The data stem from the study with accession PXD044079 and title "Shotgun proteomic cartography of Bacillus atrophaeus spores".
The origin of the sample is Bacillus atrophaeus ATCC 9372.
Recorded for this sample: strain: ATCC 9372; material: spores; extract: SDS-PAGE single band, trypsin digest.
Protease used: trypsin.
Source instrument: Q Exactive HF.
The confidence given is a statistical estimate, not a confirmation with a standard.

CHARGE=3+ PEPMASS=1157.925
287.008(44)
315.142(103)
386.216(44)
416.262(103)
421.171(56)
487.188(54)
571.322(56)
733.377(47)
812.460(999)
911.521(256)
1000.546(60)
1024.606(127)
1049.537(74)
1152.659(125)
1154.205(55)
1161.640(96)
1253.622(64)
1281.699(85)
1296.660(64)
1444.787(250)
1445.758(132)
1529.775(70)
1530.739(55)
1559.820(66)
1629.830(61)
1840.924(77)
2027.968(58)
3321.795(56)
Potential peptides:
#1 SQSSNDTFPTAMHVAGVLAIYEQLVPALDQLR (0.60)
Fragment ions:
ion	m/z
y7	812.460
y8	911.521
y12	1444.787
y9	1024.606
y10	1152.659
y3	416.262
y11	1281.699
b20	2027.968
YEQ internal	421.171
b5-NH3	487.188